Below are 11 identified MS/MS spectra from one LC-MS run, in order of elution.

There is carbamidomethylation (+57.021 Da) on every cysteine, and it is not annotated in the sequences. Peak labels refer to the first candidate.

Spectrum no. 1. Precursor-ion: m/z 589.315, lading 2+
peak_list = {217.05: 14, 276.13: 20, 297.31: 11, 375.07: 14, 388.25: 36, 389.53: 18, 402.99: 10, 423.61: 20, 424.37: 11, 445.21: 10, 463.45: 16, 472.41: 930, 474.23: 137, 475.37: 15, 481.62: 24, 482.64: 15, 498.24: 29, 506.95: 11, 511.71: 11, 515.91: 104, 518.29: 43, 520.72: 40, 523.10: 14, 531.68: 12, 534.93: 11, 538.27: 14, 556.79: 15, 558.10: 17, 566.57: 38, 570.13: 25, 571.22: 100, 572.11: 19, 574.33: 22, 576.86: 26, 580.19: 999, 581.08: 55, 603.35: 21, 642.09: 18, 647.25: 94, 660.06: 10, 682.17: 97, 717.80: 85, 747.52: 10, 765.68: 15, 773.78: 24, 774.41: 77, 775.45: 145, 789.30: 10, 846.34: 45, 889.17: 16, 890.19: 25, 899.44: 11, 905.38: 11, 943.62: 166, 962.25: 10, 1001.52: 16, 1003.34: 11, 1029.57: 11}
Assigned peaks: y4 = 518.29, y5 = 647.25, y6 = 775.45, y6++ = 388.25, y7 = 846.34, y8 = 943.62, y8++ = 472.41, y9++ = 515.91, precursor-H2O++ = 580.19
Top candidate: FSPAKEELTR
Probability: 99%
Modifications: none
Molecular formula: C52H84N14O17
Protein: Capsular polysaccharide biosynthesis protein CpsC (C8U37_102131, A0A2T5IQD2)
Observed mass: 1176.615 Da

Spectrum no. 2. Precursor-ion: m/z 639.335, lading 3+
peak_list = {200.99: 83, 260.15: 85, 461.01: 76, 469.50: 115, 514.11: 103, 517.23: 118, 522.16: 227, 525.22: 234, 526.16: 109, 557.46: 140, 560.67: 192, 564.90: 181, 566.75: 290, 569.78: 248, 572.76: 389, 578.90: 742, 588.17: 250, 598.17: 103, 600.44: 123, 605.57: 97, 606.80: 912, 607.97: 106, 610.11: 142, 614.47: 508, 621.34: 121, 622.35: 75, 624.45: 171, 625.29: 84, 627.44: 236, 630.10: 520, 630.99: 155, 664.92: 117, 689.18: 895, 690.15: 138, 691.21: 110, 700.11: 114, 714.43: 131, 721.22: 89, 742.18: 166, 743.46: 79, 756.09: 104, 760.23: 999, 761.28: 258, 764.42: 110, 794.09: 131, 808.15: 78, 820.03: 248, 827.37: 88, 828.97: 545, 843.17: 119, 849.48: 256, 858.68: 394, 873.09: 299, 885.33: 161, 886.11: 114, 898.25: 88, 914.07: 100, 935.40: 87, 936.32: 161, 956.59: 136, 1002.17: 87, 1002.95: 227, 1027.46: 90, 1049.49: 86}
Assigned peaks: y2 = 260.15, y4 = 517.23, y5 = 588.17, y6 = 689.18, y7 = 760.23, y14++ = 794.09, y15++ = 858.68, y15+++ = 572.76, b2 = 200.99, b9++ = 522.16, b10++ = 578.90, b11++ = 614.47, b12++ = 664.92, b13++ = 700.11, b14++ = 764.42, b15++ = 828.97, b16++ = 885.33, b10-H2O++ = 569.78, y6 isotope = 690.15, y7 isotope = 761.28
Top candidate: AEEKKQAEELATAQELK
Probability: 99%
Modifications: none
Molecular formula: C81H138N22O31
Protein: Large ribosomal subunit protein bL9 (rplI, A0A2T5III4)
Observed mass: 1914.983 Da

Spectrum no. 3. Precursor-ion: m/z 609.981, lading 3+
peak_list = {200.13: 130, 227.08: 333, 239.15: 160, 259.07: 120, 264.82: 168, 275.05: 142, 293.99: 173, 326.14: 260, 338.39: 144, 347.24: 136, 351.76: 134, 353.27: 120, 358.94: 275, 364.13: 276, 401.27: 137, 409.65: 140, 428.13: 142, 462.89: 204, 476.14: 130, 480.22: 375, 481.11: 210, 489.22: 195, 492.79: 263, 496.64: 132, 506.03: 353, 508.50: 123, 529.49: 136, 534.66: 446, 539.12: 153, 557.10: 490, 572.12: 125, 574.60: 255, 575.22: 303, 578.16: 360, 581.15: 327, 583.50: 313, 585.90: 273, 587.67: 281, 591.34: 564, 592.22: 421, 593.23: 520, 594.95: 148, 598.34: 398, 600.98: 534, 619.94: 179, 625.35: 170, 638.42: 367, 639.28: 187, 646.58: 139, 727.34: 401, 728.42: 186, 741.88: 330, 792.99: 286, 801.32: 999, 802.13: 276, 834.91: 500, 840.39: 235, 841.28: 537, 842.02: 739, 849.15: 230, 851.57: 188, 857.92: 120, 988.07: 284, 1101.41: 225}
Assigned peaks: y4 = 489.22, y6 = 727.34, y6++ = 364.13, y7 = 840.39, y13++ = 801.32, y13+++ = 534.66, y14++ = 857.92, b2 = 227.08, b9 = 1101.41, b10++ = 619.94, b14++ = 841.28
Top candidate: ILTDREEMIHTNIDK
Probability: 99%
Modifications: none
Molecular formula: C77H130N22O27S
Protein: ATP synthase subunit b (atpF, A0A2T5IN75)
Observed mass: 1826.921 Da

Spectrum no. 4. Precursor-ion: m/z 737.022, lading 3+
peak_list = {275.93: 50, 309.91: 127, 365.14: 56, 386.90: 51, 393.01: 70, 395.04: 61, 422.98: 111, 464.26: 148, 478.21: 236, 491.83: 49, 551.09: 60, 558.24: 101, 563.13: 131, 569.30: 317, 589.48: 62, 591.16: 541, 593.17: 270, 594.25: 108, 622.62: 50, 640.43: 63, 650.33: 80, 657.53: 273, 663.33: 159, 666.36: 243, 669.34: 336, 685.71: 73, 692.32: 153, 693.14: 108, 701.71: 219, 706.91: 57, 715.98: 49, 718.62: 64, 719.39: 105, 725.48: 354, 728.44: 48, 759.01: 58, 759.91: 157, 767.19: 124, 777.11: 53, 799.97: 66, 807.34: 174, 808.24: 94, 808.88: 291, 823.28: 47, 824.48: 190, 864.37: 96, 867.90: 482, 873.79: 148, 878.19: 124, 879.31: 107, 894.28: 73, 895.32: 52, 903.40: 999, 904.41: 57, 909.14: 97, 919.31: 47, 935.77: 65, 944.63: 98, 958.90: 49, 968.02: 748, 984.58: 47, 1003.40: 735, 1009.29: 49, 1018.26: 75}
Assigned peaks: y4 = 464.26, y5 = 593.17, y6 = 692.32, y7 = 807.34, y8 = 878.19, b12++ = 666.36, b13++ = 701.71, b15++ = 808.88, b16++ = 873.79, b17++ = 909.14, b18++ = 944.63, y15-H2O++ = 824.48, b12-H2O++ = 657.53, b16-H2O++ = 864.37, y5 isotope = 594.25, y7 isotope = 808.24
Top candidate: EIAETKM(+15.99)VDLNAADVEAAM(+15.99)R
Probability: 90%
Modifications: oxidation on M7 and oxidation on M19
Molecular formula: C90H153N25O35S2
Protein: Large ribosomal subunit protein uL11 (rplK, A0A2T5IJA7)
Observed mass: 2208.044 Da

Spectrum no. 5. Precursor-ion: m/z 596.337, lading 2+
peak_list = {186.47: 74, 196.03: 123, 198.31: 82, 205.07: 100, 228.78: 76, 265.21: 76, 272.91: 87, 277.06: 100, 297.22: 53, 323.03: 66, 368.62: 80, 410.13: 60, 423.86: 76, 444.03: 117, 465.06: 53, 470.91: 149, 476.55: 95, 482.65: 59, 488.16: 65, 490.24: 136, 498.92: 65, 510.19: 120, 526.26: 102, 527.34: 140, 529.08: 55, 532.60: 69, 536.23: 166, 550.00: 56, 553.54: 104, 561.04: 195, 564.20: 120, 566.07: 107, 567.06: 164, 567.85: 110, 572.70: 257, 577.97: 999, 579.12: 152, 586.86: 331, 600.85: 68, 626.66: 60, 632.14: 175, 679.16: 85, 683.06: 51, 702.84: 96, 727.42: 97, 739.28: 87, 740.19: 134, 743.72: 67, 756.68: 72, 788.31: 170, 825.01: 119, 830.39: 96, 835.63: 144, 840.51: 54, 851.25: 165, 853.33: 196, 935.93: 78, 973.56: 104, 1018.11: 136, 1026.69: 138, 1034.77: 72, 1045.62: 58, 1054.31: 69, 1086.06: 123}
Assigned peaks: y2 = 205.07, y4 = 465.06, y5 = 566.07, y6 = 679.16, y8 = 851.25, y9++ = 490.24, b6 = 626.66, b7 = 727.42, b8 = 840.51, b10-H2O = 1026.69, precursor-H2O++ = 586.86
Top candidate: VLKTALTLM(+15.99)GE
Probability: 90%
Modifications: oxidation on M9
Molecular formula: C52H94N12O17S
Protein: PTS system cellobiose-specific IIB component (C8U37_12055, A0A2T5IDC5)
Observed mass: 1190.659 Da

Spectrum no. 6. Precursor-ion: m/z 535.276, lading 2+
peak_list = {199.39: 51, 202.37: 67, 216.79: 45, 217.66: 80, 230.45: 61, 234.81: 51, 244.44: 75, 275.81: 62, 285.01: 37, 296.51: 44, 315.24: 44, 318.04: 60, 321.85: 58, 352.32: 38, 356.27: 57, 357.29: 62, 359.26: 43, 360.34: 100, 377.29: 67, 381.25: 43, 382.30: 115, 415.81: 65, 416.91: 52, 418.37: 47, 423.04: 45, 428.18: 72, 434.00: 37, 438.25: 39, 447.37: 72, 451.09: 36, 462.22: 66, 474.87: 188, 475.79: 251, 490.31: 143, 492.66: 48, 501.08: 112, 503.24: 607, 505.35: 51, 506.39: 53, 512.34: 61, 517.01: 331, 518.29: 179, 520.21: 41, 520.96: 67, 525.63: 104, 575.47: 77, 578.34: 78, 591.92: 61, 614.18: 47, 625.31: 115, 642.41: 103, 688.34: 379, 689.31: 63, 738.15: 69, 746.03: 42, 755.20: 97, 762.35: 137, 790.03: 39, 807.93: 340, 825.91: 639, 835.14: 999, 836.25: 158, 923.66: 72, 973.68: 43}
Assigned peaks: y3 = 315.24, y4 = 428.18, y6 = 688.34, y7 = 835.14, b3 = 382.30, b5 = 642.41, b6 = 755.20, y6 isotope = 689.31, y7 isotope = 836.25
Top candidate: SM(+15.99)FLM(+15.99)LAPK
Probability: 99%
Modifications: oxidation on M2 and oxidation on M5
Molecular formula: C48H80N10O13S2
Protein: Translation initiation factor IF-3 (infC, A0A2T5IQY1)
Observed mass: 1068.537 Da

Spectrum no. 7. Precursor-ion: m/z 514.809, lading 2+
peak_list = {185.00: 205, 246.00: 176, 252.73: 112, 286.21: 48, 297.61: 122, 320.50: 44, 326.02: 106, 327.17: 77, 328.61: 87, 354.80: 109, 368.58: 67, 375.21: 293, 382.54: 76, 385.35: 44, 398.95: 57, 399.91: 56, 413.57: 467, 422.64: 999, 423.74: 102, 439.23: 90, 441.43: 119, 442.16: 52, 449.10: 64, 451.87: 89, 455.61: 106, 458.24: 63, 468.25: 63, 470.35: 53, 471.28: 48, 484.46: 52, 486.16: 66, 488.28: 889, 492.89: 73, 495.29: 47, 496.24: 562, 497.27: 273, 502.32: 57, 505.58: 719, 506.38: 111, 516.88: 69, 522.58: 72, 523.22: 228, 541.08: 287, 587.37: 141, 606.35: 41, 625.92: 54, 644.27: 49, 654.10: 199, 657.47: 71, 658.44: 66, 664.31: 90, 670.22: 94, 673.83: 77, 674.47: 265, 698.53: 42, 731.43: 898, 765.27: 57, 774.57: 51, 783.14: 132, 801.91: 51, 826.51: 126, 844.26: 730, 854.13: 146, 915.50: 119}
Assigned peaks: y2 = 246.00, y3 = 375.21, y4 = 488.28, y5 = 587.37, y6 = 674.47, y7 = 731.43, y8 = 844.26, y8++ = 422.64, y9 = 915.50, y9++ = 458.24, b2 = 185.00, b5 = 442.16, b6 = 541.08, b7 = 654.10, b8 = 783.14, b6-H2O = 523.22, b8-H2O = 765.27, precursor-H2O++ = 505.58
Top candidate: LAIGSVIEAR
Probability: 99%
Modifications: none
Molecular formula: C45H81N13O14
Protein: Translation initiation factor IF-2 (infB, A0A2T5IKA0)
Observed mass: 1027.603 Da

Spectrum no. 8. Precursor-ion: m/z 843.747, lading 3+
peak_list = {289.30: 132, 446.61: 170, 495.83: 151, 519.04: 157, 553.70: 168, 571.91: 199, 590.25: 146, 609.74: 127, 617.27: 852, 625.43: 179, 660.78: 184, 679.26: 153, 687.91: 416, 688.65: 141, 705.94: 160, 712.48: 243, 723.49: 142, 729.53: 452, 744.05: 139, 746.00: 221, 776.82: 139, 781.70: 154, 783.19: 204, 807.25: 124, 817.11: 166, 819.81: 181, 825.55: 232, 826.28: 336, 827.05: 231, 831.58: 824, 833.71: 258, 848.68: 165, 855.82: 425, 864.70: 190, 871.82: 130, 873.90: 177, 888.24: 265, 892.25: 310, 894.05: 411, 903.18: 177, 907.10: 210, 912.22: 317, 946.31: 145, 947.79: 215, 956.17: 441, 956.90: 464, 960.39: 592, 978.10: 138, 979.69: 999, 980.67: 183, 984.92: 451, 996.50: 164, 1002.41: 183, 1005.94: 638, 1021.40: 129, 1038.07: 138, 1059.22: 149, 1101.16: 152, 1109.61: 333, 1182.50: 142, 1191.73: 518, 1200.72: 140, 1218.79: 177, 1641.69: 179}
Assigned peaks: y7 = 687.91, y9 = 888.24, y19++ = 979.69, y23++ = 1200.72, b5 = 571.91, b7 = 744.05, b8 = 907.10, b15 = 1641.69, b16++ = 864.70, b18++ = 956.90, b23++ = 1191.73, y8-H2O = 783.19, b14-H2O++ = 776.82, b16-H2O++ = 855.82, b17-H2O++ = 912.22, b18-H2O++ = 947.79, y6 or y13++ = 617.27
Top candidate: ETVQNATYYINGSEASLAGNPTTK
Probability: 90%
Modifications: none
Molecular formula: C108H169N29O41
Protein: BREX system P-loop protein BrxC (C8U37_11465, A0A2T5IHR1)
Observed mass: 2528.219 Da

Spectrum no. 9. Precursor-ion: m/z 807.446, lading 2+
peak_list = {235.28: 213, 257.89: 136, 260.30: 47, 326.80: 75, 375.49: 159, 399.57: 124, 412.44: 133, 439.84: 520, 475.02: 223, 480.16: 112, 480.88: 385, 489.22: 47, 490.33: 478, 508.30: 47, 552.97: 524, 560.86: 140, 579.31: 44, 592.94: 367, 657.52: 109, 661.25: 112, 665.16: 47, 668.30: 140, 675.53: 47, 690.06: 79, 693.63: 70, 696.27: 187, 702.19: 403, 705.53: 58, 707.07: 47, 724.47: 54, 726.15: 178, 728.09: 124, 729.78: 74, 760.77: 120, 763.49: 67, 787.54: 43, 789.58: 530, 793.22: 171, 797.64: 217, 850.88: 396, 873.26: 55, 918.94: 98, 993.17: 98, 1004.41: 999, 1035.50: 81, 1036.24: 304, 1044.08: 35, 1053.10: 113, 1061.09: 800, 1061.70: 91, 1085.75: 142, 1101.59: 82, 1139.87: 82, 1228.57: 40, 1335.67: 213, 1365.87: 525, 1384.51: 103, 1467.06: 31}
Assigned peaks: y5 = 560.86, y9 = 1004.41, y10 = 1061.09, b3 = 326.80, b4 = 439.84, b5 = 552.97, b10 = 1053.10, y8-NH3 = 873.26, y10-NH3 = 1044.08, b6-NH3 = 592.94, b7-NH3 = 707.07, b8-H2O = 793.22, b10-NH3 = 1036.24
Top candidate: VINIIGNSEIADDIK
Probability: 99%
Modifications: none
Molecular formula: C70H120N18O25
Protein: DNA-directed RNA polymerase subunit beta (rpoB, A0A2T5IJE2)
Observed mass: 1612.877 Da

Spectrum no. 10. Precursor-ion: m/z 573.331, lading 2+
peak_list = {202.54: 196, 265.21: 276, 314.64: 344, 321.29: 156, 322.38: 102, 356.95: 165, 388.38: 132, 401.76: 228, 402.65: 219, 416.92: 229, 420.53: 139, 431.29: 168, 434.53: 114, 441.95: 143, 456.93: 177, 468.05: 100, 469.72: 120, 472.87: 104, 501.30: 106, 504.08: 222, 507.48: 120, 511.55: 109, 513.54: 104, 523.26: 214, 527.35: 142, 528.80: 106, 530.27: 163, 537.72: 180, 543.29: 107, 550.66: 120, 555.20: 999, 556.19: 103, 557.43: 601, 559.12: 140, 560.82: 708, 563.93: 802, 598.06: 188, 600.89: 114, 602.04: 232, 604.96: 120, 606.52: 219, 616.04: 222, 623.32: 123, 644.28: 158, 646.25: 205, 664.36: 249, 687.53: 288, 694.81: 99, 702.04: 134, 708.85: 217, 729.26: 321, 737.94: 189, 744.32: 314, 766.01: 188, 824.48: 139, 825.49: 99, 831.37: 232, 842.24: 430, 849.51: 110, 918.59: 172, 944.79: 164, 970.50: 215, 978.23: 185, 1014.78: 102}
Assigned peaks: y3 = 416.92, y4 = 530.27, y6 = 744.32, y7 = 831.37, y8++ = 472.87, b6 = 616.04, b7 = 729.26, b8 = 842.24, precursor-H2O++ = 563.93
Top candidate: SNLSTLLLER
Probability: 99%
Modifications: none
Molecular formula: C49H88N14O17
Protein: Thioredoxin reductase (C8U37_106132, A0A2T5IMF8)
Observed mass: 1144.647 Da

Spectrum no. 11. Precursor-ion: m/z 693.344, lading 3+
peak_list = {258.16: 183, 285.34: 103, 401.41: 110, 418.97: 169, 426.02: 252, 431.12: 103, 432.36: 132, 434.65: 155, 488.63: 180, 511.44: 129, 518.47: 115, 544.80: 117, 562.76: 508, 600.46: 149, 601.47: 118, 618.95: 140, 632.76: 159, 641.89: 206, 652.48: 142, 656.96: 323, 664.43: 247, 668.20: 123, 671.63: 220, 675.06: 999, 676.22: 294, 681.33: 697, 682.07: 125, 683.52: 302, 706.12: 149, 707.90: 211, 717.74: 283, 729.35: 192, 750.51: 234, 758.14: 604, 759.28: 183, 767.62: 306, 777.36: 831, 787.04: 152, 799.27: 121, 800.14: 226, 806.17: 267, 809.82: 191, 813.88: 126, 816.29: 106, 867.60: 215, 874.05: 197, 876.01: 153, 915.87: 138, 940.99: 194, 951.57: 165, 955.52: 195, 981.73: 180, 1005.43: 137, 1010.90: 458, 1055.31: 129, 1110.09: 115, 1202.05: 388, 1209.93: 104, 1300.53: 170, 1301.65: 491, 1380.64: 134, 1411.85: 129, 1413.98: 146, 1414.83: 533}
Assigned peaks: y6 = 664.43, y7 = 777.36, y9 = 1005.43, y15++ = 809.82, b13 = 1301.65, b14 = 1414.83, b14++ = 707.90, b15++ = 758.14, b16-H2O++ = 813.88
Top candidate: DGGETTILNTAEVITESEAK
Probability: 90%
Modifications: none
Molecular formula: C86H144N22O37
Protein: Uncharacterized protein YpmB (C8U37_10781, A0A2T5ILM2)
Observed mass: 2077.010 Da

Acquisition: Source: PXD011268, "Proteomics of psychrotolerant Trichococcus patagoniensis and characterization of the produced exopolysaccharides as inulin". Origin (species): Trichococcus patagoniensis. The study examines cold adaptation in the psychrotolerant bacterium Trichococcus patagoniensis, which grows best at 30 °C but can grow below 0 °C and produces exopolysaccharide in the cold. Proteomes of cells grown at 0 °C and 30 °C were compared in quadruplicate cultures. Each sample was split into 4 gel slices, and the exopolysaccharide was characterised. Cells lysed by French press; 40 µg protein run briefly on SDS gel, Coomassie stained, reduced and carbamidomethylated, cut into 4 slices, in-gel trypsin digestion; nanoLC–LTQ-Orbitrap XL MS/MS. Recorded for this sample: strain: DSM 18806T; material: cells; treatment: growth at 30 °C; extract: French press lysate, in-gel tryptic digest; fraction: gel slice d. The sample was digested using trypsin. The fragmentation method was CID. Fragment tolerance: 0.5 m/z.